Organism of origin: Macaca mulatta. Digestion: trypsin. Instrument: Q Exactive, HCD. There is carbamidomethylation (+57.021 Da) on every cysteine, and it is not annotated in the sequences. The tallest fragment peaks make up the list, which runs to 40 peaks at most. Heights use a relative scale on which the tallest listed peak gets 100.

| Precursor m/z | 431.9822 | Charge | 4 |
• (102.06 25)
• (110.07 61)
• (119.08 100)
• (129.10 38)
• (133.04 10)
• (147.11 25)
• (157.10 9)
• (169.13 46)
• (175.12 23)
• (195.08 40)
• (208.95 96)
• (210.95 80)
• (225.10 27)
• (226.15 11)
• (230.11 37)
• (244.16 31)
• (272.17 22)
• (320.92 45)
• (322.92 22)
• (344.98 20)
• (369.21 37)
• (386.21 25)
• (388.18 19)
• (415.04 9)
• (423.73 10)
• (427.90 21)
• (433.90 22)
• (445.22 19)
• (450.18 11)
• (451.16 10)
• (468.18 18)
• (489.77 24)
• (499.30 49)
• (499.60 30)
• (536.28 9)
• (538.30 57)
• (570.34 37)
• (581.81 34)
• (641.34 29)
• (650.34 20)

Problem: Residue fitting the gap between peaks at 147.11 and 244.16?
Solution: It works out to 97.05, which fits proline (P) (residue mass 97.05).

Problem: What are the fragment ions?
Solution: 110.07 -> imm. H | 538.30 -> y_10++ | 129.10 -> y_1-H2O | 230.11 -> b_2 | 581.81 -> y_11++ | 244.16 -> y_2 | 641.34 -> y_12-H2O++ | 147.11 -> y_1 | 102.06 -> imm. E | 489.77 -> y_9++ | 433.90 -> y_12+++ | 650.34 -> y_12++ | 226.15 -> y_2-H2O

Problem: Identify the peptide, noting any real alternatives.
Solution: TQPVHSPPPREPSAPK
Conf.: 0.99

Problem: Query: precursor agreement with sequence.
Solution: With a calculated m/z of 431.9824, the error comes to -0.5 ppm.

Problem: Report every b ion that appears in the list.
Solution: b2.

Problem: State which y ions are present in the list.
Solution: y1, y2, y9, y10, y11 and y12.